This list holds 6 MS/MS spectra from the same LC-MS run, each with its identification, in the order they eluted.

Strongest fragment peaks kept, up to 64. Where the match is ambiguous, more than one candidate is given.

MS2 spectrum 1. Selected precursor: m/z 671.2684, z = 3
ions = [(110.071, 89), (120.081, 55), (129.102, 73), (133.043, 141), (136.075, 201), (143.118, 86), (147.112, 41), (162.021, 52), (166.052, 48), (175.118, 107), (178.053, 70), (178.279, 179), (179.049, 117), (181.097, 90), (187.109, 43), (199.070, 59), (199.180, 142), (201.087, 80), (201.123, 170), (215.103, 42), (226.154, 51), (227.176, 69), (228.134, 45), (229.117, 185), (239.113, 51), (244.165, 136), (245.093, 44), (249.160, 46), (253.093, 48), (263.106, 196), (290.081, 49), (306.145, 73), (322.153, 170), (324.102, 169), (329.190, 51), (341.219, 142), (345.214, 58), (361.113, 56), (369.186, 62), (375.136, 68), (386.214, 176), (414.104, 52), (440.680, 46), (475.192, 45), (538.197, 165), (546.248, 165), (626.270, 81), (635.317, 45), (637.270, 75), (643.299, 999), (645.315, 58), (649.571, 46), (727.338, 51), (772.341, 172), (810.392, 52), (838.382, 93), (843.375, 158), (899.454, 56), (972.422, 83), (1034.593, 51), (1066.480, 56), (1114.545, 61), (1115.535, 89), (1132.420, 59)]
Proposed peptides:
1) YC[Carbamidomethyl]VDVNEC[Carbamidomethyl]EAEPC[Carbamidomethyl]GPGR: 99%
Cleavages seen: 11 of 16 | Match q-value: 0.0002 | Observed mass: 2010.783 Da
Peak assignments:
immonium C(cam): 133.043
immonium Y: 136.075
y1: 175.118
int(VD-CO): 187.109
int(EA): 201.087
int(VD): 215.103
int(EC[Carbamidomethyl]): 290.081
y6^2: 322.153
b2: 324.102
y3: 329.190
y4-NH3: 369.186
int(C[Carbamidomethyl]VD): 375.136
y4: 386.214
b4: 538.197
y5: 546.248
y6-NH3: 626.270
b5: 637.270
y6: 643.299
y7: 772.341
y8: 843.375
y9: 972.422

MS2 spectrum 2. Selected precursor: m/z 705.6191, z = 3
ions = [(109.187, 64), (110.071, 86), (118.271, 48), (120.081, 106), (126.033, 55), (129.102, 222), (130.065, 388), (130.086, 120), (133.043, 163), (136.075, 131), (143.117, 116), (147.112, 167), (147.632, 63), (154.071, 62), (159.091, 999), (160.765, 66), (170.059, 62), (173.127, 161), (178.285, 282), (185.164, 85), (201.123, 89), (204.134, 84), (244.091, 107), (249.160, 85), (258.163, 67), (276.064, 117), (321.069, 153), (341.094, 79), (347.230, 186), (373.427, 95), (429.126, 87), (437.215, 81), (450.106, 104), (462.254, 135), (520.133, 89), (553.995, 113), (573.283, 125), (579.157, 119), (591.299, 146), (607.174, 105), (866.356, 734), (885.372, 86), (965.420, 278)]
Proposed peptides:
1) VTGQC[Carbamidomethyl]C[Carbamidomethyl]EEWVC[Carbamidomethyl]DEDSIK: 90%
Cleavages seen: 7 of 16 | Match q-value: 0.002 | Observed mass: 2113.835 Da
Peak assignments:
y1-H2O: 129.102
y1-NH3: 130.086
immonium C(cam): 133.043
y1: 147.112
immonium W: 159.091
a2: 173.127
b2: 201.123
int(C[Carbamidomethyl]D): 276.064
int(C[Carbamidomethyl]C[Carbamidomethyl]): 321.069
y3: 347.230
y4: 462.254
int(C[Carbamidomethyl]DED): 520.133
y5-H2O: 573.283
int(C[Carbamidomethyl]C[Carbamidomethyl]EE): 579.157
y5: 591.299
y7: 866.356
y8: 965.420

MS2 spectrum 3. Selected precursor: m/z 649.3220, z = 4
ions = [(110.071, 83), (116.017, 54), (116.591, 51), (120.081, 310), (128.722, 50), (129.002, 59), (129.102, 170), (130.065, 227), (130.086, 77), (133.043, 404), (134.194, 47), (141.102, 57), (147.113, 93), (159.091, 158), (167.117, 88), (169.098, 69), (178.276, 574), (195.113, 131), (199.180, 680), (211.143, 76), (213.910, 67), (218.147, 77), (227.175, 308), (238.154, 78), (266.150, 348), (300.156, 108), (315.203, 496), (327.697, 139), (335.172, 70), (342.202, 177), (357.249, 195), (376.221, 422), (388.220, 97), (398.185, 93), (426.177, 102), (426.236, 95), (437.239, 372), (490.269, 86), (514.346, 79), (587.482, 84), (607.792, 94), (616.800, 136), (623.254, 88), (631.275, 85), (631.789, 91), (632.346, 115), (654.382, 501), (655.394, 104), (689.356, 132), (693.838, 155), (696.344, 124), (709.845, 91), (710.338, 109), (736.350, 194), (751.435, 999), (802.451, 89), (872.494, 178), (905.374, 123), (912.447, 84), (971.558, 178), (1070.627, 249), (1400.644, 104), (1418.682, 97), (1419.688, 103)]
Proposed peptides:
1) LIDALESHHDTWPPAC[Carbamidomethyl]PPLEPAK: 90%
Cleavages seen: 9 of 22 | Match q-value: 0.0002 | Observed mass: 2593.259 Da
Peak assignments:
immonium H: 110.071
y1-H2O: 129.102
y1-NH3: 130.086
immonium C(cam): 133.043
int(PA-CO): 141.102
y1: 147.113
immonium W: 159.091
int(PP-CO): 167.117
int(PA): 169.098
int(PP): 195.113
a2: 199.180
int(PL): 211.143
y2: 218.147
b2: 227.175
int(PPA): 266.150
int(IDA): 300.156
y3: 315.203
y6^2: 327.697
b3: 342.202
y7^2: 376.221
y4-H2O: 426.236
int(PPLE): 437.239
b11-H2O^2: 607.792
b11^2: 616.800
y6: 654.382
b12^2: 709.845
y7: 751.435
b12: 1418.682
b12+i: 1419.688

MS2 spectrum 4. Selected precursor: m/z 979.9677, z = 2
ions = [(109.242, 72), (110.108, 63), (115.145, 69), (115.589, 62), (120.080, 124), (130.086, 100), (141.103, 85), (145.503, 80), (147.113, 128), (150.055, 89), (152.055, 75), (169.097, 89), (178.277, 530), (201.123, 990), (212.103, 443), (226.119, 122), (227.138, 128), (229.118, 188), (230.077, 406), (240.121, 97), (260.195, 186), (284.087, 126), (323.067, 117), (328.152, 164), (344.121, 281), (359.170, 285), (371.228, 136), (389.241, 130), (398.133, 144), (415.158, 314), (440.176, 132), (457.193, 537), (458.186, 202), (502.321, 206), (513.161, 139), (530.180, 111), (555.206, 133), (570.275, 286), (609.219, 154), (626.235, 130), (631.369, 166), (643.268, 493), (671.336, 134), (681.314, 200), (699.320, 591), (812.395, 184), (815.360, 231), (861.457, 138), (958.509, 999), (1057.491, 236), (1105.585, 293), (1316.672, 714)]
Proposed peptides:
1) DINDNAPNFPTEELEIK: 99%
Cleavages seen: 11 of 16 | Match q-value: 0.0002 | Observed mass: 1957.921 Da
Peak assignments:
immonium F: 120.080
y1-NH3: 130.086
int(AP-CO): 141.103
y1: 147.113
int(AP): 169.097
a2: 201.123
int(PN): 212.103
b2: 229.118
int(ND): 230.077
y2: 260.195
int(PTE): 328.152
int(NDN): 344.121
int(PNF): 359.170
y3-H2O: 371.228
y3: 389.241
int(NDNA): 415.158
b4-H2O: 440.176
int(PTEE): 457.193
b4: 458.186
y4: 502.321
b5-NH3: 555.206
int(PTEEL): 570.275
b6-NH3: 626.235
y5: 631.369
b6: 643.268
int(PTEELE): 699.320
y7: 861.457
y8: 958.509
y9: 1105.585
y11: 1316.672

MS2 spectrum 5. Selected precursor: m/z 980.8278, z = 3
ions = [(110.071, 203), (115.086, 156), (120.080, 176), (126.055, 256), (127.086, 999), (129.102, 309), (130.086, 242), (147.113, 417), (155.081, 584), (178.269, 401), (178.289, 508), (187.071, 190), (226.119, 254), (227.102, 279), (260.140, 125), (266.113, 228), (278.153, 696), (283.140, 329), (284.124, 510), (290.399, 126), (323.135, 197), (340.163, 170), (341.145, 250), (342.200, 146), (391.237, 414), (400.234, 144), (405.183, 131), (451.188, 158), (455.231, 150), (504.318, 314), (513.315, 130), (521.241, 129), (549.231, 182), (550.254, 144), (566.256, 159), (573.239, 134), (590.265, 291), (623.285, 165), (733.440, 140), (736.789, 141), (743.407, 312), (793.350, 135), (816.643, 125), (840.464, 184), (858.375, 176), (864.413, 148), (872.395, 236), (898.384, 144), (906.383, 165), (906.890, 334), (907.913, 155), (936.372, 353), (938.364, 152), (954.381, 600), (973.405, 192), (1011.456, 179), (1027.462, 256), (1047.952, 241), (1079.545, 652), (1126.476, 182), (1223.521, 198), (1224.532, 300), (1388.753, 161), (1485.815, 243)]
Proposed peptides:
1) EDHGLETGDPPLPPPPVLPGPGEELPGAR: 90%
Cleavages seen: 8 of 28 | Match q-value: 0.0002 | Observed mass: 2939.462 Da
Peak assignments:
immonium H: 110.071
b6^2: 341.145
y4: 400.234
y5: 513.315
y15^2: 743.407
y17^2: 840.464
b9-H2O: 936.372
b9: 954.381
y11: 1079.545
y14: 1388.753
y15: 1485.815

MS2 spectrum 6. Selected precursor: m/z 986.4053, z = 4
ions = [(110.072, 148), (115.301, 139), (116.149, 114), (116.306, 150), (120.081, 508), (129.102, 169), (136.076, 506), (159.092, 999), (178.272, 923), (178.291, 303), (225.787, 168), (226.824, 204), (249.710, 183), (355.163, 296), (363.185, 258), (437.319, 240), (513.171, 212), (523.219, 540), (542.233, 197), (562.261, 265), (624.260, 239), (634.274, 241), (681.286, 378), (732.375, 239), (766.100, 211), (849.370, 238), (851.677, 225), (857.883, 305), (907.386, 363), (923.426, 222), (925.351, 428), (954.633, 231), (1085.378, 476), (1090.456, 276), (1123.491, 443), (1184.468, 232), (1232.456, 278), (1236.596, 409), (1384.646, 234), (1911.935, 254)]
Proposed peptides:
1) ASMDTVHHMLLFGC[Carbamidomethyl]NMPSSTGSYWFC[Carbamidomethyl]DEGTC[Carbamidomethyl]TDK: 90%
Cleavages seen: 10 of 33 | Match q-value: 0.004 | Observed mass: 3941.592 Da
Peak assignments:
immonium H: 110.072
immonium F: 120.081
y1-H2O: 129.102
immonium Y: 136.076
immonium W: 159.092
y3: 363.185
y4: 523.219
b10^2: 562.261
y5: 624.260
y6: 681.286
b15-NH3^2: 849.370
b15^2: 857.883
y8: 925.351
y9: 1085.378
b10: 1123.491
y10: 1232.456
b11: 1236.596

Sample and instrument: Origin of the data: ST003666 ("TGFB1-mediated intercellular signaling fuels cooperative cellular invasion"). Sample: Homo sapiens. The study asks how leader and follower cell subpopulations, isolated from a collectively invading cancer cell population by image-guided selection (SaGA), communicate during cooperative invasion. Conditioned media from the two subpopulations were compared by label-free proteomics to define differences in their secreted proteins. Experimental condition: material: conditioned medium; strain: follower subpopulation. Proteins were proteolysed with trypsin. The measurements used Thermo Orbitrap Fusion Lumos Tribrid as the mass spectrometer and HCD for fragmentation.